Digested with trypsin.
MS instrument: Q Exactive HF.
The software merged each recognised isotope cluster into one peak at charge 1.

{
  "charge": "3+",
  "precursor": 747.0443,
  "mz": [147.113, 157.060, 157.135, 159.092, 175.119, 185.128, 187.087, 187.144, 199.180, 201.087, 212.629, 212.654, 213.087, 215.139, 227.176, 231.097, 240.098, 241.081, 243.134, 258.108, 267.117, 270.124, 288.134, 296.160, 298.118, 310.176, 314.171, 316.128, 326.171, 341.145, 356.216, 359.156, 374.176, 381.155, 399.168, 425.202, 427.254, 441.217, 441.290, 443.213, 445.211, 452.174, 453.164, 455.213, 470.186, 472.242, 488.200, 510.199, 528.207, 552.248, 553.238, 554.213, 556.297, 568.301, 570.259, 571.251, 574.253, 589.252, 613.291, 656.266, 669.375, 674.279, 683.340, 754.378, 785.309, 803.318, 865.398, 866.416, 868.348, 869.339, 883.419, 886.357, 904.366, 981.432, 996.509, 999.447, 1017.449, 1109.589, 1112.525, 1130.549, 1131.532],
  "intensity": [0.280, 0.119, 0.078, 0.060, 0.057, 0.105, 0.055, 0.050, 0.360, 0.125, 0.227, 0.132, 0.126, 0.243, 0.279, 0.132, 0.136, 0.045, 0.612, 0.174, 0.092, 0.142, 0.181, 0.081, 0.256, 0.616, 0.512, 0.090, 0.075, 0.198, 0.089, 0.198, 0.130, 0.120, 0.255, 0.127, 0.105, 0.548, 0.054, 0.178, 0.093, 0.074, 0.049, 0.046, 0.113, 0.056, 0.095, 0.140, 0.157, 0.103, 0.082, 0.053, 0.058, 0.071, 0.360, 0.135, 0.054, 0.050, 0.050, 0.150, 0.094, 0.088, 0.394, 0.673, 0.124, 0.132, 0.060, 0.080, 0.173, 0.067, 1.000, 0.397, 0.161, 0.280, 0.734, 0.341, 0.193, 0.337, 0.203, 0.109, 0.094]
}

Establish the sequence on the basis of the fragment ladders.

Since the precursor at m/z 747.0443 has charge 3+, its neutral mass is 2238.111 Da.

Reading from the C-terminal end, the y series starts at water plus a proton (19.018):
y1 147.113: +128.095 = K
y2 310.176: +163.063 = Y
y3 441.217: +131.041 = M
y4 570.259: +129.042 = E
y5 683.340: +113.081 = L/I
y6 754.378: +71.038 = A
y7 883.419: +129.041 = E
y8 996.509: +113.090 = L/I
y9 1109.589: +113.080 = L/I
From the last y ion to the whole peptide (MH+): 1129.53 = an unresolved gap

For the b series, read from the N-terminus and start from a proton (1.007):
b2 316.128: +315.121 = a gap consistent with E + W
b? 674.279: +358.151 = an unresolved gap
b? 803.318: +129.039 = E
b? 904.366: +101.048 = T
b? 1017.449: +113.083 = L/I

b 1017.449 plus y 1109.589 differs from the neutral mass plus two protons by 113.09 = L/I

Together the steps give (315.121 Da)(358.151 Da)ETLLLLEALEMYK, with each open stretch written as its mass. I and L are not distinguished.

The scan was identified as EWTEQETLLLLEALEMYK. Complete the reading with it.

EW weighs 315.122, for the gap of 315.121.
TEQ weighs 358.149, for the gap of 358.151.
The peptide's calculated mass is 2238.113 Da.

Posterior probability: 99%
Identified fragments:
147.113  y1
157.135  internal AL-CO
159.092  immonium W
185.128  internal AL
187.144  internal TL-CO
199.180  internal LL-CO
201.087  internal EA
213.087  internal TE-H2O
215.139  internal TL
227.176  internal LL
231.097  internal TE
240.098  internal EQ-H2O
243.134  internal LE
258.108  internal EQ
288.134  a2
296.160  internal LEA-H2O
298.118  b2-H2O
310.176  y2
314.171  internal LEA
316.128  b2
341.145  internal TEQ-H2O
356.216  internal LLE
359.156  internal TEQ
374.176  internal LEM
399.168  b3-H2O
427.254  internal LLEA
441.217  y3
443.213  internal EALE
445.211  internal ALEM
472.242  internal QETL
488.200  internal TEQE
528.207  b4-H2O
552.248  y4-H2O
553.238  y4-NH3
570.259  y4
656.266  b5-H2O
674.279  b5
683.340  y5
754.378  y6
785.309  b6-H2O
803.318  b6
883.419  y7
886.357  b7-H2O
904.366  b7
996.509  y8
999.447  b8-H2O
1017.449  b8
1109.589  y9
1112.525  b9-H2O